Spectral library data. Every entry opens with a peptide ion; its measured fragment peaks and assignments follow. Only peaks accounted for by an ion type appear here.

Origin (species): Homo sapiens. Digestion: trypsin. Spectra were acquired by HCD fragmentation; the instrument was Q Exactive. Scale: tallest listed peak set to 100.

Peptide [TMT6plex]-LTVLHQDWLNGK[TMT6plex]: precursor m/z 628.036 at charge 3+
Masse 159.092 Int. 12 [immonium W]
Masse 230.170 Int. 69 [intact tag]
Masse 244.093 Int. 6 [int(QD)]
Masse 266.125 Int. 8 [int(HQ)]
Masse 315.259 Int. 12 [a1]
Masse 343.254 Int. 27 [b1]
Masse 376.276 Int. 39 [y1]
Masse 381.152 Int. 8 [int(HQD)]
Masse 397.261 Int. 11 [b5^2]
Masse 426.291 Int. 4 [b2-18]
Masse 430.173 Int. 5 [int(QDW)]
Masse 433.297 Int. 30 [y2]
Masse 444.302 Int. 33 [b2]
Masse 461.290 Int. 13 [b6^2]
Masse 510.289 Int. 5 [b7-17^2]
Masse 515.375 Int. 9 [a3]
Masse 518.803 Int. 56 [b7^2]
Masse 525.362 Int. 10 [b3-18]
Masse 530.313 Int. 6 [y3-17]
Masse 543.370 Int. 70 [b3]
Masse 547.341 Int. 53 [y3]
Masse 656.455 Int. 100 [b4]
Masse 660.424 Int. 28 [y4]
Masse 765.519 Int. 7 [a5]
Masse 793.514 Int. 12 [b5]
Masse 846.506 Int. 13 [y5]
Masse 961.529 Int. 12 [y6]
Masse 1072.561 Int. 4 [y7-17]
Conf.: very strong

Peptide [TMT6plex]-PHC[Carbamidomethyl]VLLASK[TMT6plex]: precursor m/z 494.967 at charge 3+
Masse 133.043 Int. 25 [immonium C(cam)]
Masse 230.170 Int. 65 [intact tag]
Masse 232.644 Int. 16 [b2^2]
Masse 312.660 Int. 100 [b3^2]
Masse 362.194 Int. 35 [b4^2]
Masse 376.275 Int. 31 [y1]
Masse 418.737 Int. 10 [b5^2]
Masse 436.287 Int. 22 [a2]
Masse 463.308 Int. 46 [y2]
Masse 464.282 Int. 60 [b2]
Masse 534.344 Int. 72 [y3]
Masse 596.318 Int. 12 [a3]
Masse 624.312 Int. 34 [b3]
Masse 647.429 Int. 43 [y4]
Masse 695.386 Int. 7 [a4]
Masse 723.382 Int. 21 [b4]
Masse 760.513 Int. 15 [y5]
Masse 808.469 Int. 3 [a5]
Masse 836.464 Int. 8 [b5]
Conf.: very strong

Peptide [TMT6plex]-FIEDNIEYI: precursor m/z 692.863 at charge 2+
Masse 120.081 Int. 11 [immonium F]
Masse 132.102 Int. 4 [y1]
Masse 136.076 Int. 81 [immonium Y]
Masse 215.139 Int. 6 [int(IE-28)]
Masse 230.076 Int. 2 [int(DN)]
Masse 230.170 Int. 37 [intact tag]
Masse 243.134 Int. 2 [int(IE)]
Masse 295.165 Int. 13 [y2]
Masse 349.244 Int. 8 [a1]
Masse 377.238 Int. 27 [b1]
Masse 462.327 Int. 6 [a2]
Masse 490.323 Int. 24 [b2]
Masse 591.369 Int. 9 [a3]
Masse 619.365 Int. 20 [b3]
Masse 734.392 Int. 65 [b4]
Masse 820.441 Int. 9 [a5]
Masse 831.411 Int. 3 [b5-17]
Masse 848.435 Int. 100 [b5]
Masse 933.531 Int. 11 [a6]
Masse 961.523 Int. 15 [b6]
Masse 1062.566 Int. 3 [a7]
Masse 1090.559 Int. 17 [b7]
Conf.: very strong

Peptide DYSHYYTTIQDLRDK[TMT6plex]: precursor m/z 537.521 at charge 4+
Masse 136.076 Int. 54 [immonium Y]
Masse 197.104 Int. 8 [int(SH-28)]
Masse 207.088 Int. 4 [int(SH-18)]
Masse 225.099 Int. 35 [int(SH)]
Masse 230.171 Int. 36 [intact tag]
Masse 244.093 Int. 4 [int(QD)]
Masse 251.103 Int. 50 [a2]
Masse 273.135 Int. 5 [int(HY-28)]
Masse 301.130 Int. 8 [int(HY)]
Masse 315.692 Int. 4 [y3-17^2]
Masse 370.151 Int. 7 [int(YSH-18)]
Masse 376.276 Int. 27 [y1]
Masse 380.748 Int. 100 [y4^2]
Masse 388.162 Int. 20 [int(YSH)]
Masse 438.262 Int. 10 [y5^2]
Masse 475.195 Int. 8 [a4]
Masse 485.179 Int. 9 [b4-18]
Masse 491.303 Int. 18 [y2]
Masse 493.285 Int. 8 [y6-18^2]
Masse 493.778 Int. 13 [y6-17^2]
Masse 502.291 Int. 39 [y6^2]
Masse 503.190 Int. 14 [b4]
Masse 558.833 Int. 24 [y7^2]
Masse 609.357 Int. 22 [y8^2]
Masse 630.379 Int. 7 [y3-17]
Masse 638.258 Int. 11 [a5]
Masse 659.881 Int. 8 [y9^2]
Masse 666.253 Int. 14 [b5]
Masse 741.413 Int. 10 [y10^2]
Masse 743.463 Int. 5 [y4-17]
Masse 822.945 Int. 8 [y11^2]
Masse 829.315 Int. 6 [b6]
Masse 858.490 Int. 4 [y5-17]
Masse 912.356 Int. 5 [b7-18]
Conf.: very strong

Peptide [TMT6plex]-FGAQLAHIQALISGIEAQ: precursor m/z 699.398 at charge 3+
Masse 143.118 Int. 4 [int(GI-28)]
Masse 147.077 Int. 43 [y1]
Masse 171.113 Int. 2 [int(GI)]
Masse 200.103 Int. 4 [y2-18]
Masse 201.087 Int. 10 [y2-17]
Masse 218.114 Int. 21 [y2]
Masse 223.155 Int. 2 [int(HI-28)]
Masse 230.170 Int. 7 [intact tag]
Masse 240.134 Int. 2 [int(ISG-18)]
Masse 242.150 Int. 3 [int(QL)]
Masse 243.134 Int. 2 [int(IE)]
Masse 251.151 Int. 3 [int(HI)]
Masse 258.145 Int. 2 [int(ISG)]
Masse 313.187 Int. 7 [int(AQL)]
Masse 329.146 Int. 2 [y3-18]
Masse 377.239 Int. 2 [b1]
Masse 379.209 Int. 2 [int(HIQ)]
Masse 434.260 Int. 2 [b2]
Masse 450.247 Int. 2 [int(QLAH)]
Masse 477.772 Int. 74 [b7^2]
Masse 505.298 Int. 4 [b3]
Masse 534.314 Int. 29 [b8^2]
Masse 598.343 Int. 76 [b9^2]
Masse 605.362 Int. 2 [a4]
Masse 624.855 Int. 3 [b10-18^2]
Masse 625.353 Int. 5 [b10-17^2]
Masse 633.357 Int. 21 [b4]
Masse 633.862 Int. 100 [b10^2]
Masse 681.893 Int. 2 [b11-17^2]
Masse 690.404 Int. 33 [b11^2]
Masse 718.450 Int. 3 [a5]
Masse 746.441 Int. 19 [b5]
Masse 781.458 Int. 5 [b13-18^2]
Masse 789.481 Int. 2 [a6]
Masse 809.970 Int. 4 [b14-18^2]
Masse 817.478 Int. 57 [b6]
Masse 926.542 Int. 4 [a7]
Masse 954.536 Int. 15 [b7]
Masse 1067.625 Int. 5 [b8]
Masse 1195.675 Int. 2 [b9]
Conf.: very strong

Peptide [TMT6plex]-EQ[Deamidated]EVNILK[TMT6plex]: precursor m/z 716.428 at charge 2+
Masse 227.176 Int. 3 [int(IL)]
Masse 230.170 Int. 100 [intact tag]
Masse 331.218 Int. 13 [a1]
Masse 359.213 Int. 18 [b1]
Masse 376.275 Int. 55 [y1]
Masse 460.260 Int. 5 [a2]
Masse 488.255 Int. 17 [b2]
Masse 489.360 Int. 33 [y2]
Masse 589.303 Int. 10 [a3]
Masse 602.444 Int. 13 [y3]
Masse 617.298 Int. 47 [b3]
Masse 707.415 Int. 10 [precursor-18^2]
Masse 802.413 Int. 12 [a5]
Masse 815.556 Int. 12 [y5]
Masse 830.411 Int. 44 [b5]
Masse 915.500 Int. 14 [a6]
Masse 943.496 Int. 30 [b6]
Masse 944.598 Int. 7 [y6]
Masse 1056.568 Int. 11 [b7]
Conf.: very strong